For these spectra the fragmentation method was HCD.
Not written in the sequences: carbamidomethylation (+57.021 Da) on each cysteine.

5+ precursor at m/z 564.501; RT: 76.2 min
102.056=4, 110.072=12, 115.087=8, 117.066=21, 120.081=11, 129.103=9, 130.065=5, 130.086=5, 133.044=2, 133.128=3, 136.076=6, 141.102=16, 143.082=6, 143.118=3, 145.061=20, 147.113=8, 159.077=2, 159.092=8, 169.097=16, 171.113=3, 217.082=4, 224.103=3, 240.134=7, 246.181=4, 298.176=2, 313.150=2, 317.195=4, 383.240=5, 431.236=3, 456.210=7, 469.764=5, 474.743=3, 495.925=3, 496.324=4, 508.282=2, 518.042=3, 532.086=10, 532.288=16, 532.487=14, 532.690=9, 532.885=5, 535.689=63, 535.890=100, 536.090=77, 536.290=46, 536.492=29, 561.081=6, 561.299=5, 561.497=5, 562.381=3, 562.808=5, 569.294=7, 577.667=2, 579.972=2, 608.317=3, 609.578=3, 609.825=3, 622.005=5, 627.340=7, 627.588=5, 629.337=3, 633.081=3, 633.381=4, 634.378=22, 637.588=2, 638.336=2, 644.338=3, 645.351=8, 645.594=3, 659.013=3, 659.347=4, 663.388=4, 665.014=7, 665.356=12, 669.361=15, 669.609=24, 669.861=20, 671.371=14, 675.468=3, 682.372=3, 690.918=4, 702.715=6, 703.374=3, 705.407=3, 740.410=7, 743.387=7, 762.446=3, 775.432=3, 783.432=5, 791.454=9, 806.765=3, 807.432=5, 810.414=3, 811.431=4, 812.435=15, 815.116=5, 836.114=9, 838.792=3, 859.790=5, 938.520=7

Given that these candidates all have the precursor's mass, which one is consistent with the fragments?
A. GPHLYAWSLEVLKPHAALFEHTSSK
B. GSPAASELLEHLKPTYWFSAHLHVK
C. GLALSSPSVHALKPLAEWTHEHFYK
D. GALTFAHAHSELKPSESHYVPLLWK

Answer B: GSPAASELLEHLKPTYWFSAHLHVK.

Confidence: firm, 99%
Ions assigned:
ion	m/z
y1	147.113
y2	246.181
y3	383.240
y4	496.324
y5	633.381
y5++	317.195
y7	791.454
y8	938.520
y8++	469.764
y9++	562.808
y10++	644.338
y12++	743.387
y12+++	495.925
y13++	807.432
y15+++	622.005
y16+++	665.014
y17+++	702.715
y18+++	740.410
y20+++	812.435
y21+++	836.114
y22+++	859.790
y23^5	535.689
b2	145.061
b4	313.150
y1-H2O	129.103
y1-NH3	130.086
b3-H2O	224.103
a2	117.066
internal PAA	240.134
internal PAASE	456.210
internal PAASEL	569.294
Imm-E	102.056
Imm-H	110.072
Imm-F	120.081
Imm-Y	136.076
Imm-W	159.092
y23^5 M+1	535.890
y23^5 M+2	536.090
y23^5 M+3	536.290